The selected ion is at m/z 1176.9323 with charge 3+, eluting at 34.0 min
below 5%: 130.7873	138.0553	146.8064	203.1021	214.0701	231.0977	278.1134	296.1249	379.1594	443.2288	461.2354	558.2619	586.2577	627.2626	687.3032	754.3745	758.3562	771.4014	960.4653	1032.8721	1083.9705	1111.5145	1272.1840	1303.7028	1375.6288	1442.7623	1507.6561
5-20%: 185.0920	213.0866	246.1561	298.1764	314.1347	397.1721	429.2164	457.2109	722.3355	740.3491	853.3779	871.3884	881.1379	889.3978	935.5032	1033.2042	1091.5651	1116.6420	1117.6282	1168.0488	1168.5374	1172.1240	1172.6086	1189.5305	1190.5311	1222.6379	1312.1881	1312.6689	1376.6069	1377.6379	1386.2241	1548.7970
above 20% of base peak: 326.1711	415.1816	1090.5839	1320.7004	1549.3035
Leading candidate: ETTTPDLMPVTYPNVGYGYANKPKQENILFK
Certainty: good, 90%
Modifications: none | Chemical formula: C161H246N38O49S | Error: +2.9 ppm | Cleavages seen: 11 of 30 | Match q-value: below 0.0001 | Protein: Amidohydrolase (Celly_0272, F0RH69) | Position in protein: 535-565 | Species: Cellulophaga lytica | Observed mass: 3527.775 Da | Order taken from the database: E1-T2, P5-D6, P13-V15, G16-K22, P23-K31
Identified fragments: {"a2": 203.1021, "b2-H2O": 213.0866, "b2": 231.0977, "GYG internal": 278.1134, "PVT internal": 298.1764, "b3-H2O": 314.1347, "PDL internal": 326.1711, "b4-H2O": 415.1816, "MPVT internal": 429.2164, "PDLM internal": 457.2109, "b6-H2O": 627.2626, "b7-H2O": 740.3491, "b7": 758.3562, "b8-H2O": 871.3884, "b8": 889.3978, "y16++": 935.5032, "y19++": 1090.5839, "y9": 1116.6420, "b11-H2O": 1168.5374, "y20++": 1172.1240, "y21++": 1222.6379, "y22++": 1272.1840, "y23-NH3++": 1312.1881, "y23++": 1320.7004, "y24++": 1386.2241, "y25++": 1442.7623, "y27++": 1548.7970, "y27++ iso1": 1549.3035}

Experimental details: Species in the dataset: Cellulophaga lytica and Pseudosulfitobacter pseudonitzschiae. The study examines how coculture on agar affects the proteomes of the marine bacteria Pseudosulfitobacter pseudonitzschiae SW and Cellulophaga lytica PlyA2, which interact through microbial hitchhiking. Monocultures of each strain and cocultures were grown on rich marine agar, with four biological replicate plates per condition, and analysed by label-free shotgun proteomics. Experimental condition: material: cells from agar colonies; medium: RMAR agar (1.2% agar). The proteins had been digested by trypsin. Tandem mass spectra were obtained on Orbitrap Exploris 480 by means of HCD fragmentation.